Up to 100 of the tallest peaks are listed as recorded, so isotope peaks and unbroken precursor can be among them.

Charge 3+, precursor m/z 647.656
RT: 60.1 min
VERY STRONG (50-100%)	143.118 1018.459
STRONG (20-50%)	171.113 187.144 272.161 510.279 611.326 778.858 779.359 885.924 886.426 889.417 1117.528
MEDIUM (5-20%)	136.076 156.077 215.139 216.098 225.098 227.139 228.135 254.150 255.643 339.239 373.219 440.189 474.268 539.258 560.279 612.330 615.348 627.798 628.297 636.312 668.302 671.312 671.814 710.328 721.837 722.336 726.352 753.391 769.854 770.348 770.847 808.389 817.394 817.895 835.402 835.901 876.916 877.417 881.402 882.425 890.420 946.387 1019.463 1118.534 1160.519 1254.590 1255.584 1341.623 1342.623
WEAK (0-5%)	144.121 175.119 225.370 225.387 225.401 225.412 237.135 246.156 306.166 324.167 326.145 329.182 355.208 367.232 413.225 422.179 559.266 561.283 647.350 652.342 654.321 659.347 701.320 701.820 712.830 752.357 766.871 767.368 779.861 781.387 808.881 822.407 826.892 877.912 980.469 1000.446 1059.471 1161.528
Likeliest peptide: GITINTSHVEYDTPTRH, probability 0.99
Modified residues: none | Calculated monoisotopic mass: 1939.9388 Da | Neutral mass: 1939.946 Da | Specificity: one end was not made by the enzyme | Residues whose order the peaks leave open: G1-I2, T15-R16
Assignments:
143.12: a2
1018.46: y8
187.14: int(IT-CO)
778.86: y13^2
611.33: y5
885.92: y15^2
1117.53: y9
171.11: b2
510.28: y4
886.43: y15^2 M+1
779.36: y13^2 M+1
889.42: y7
272.16: b3
254.15: b3-H2O
835.40: y14^2
726.35: y6
770.35: y13-NH3^2
1254.59: y10
835.90: y14^2 M+1
627.80: y10^2
215.14: int(IT)
1019.46: y8 M+1
1118.53: y9 M+1
721.84: y12^2
671.31: y11^2
156.08: y1
255.64: y4^2
877.42: y15-NH3^2
440.19: int(NTSH)
136.08: Imm-Y
1341.62: y11
612.33: y5 M+1
628.30: y10^2 M+1
769.85: y13-H2O^2
225.10: int(SH)
770.85: y13-NH3^2 M+1
216.10: int(NT)
890.42: y7 M+1
1255.58: y10 M+1
722.34: y12^2 M+1
228.14: int(IN)
671.81: y11^2 M+1
876.92: y15-H2O^2
1342.62: y11 M+1
413.23: y3
237.14: int(HV)
1000.45: y8-H2O
779.86: y13^2 M+2
559.27: y9^2
306.17: y5^2
144.12: a2 M+1
329.18: int(TIN)
877.91: y15-NH3^2 M+1
324.17: int(SHV)
712.83: y12-H2O^2
826.89: y14-NH3^2
367.23: b4-H2O
326.15: int(TSH)
355.21: int(PTR)

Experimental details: Digest: trypsin. The peptide ions were fragmented by HCD; the mass spectrometer was Q Exactive HF.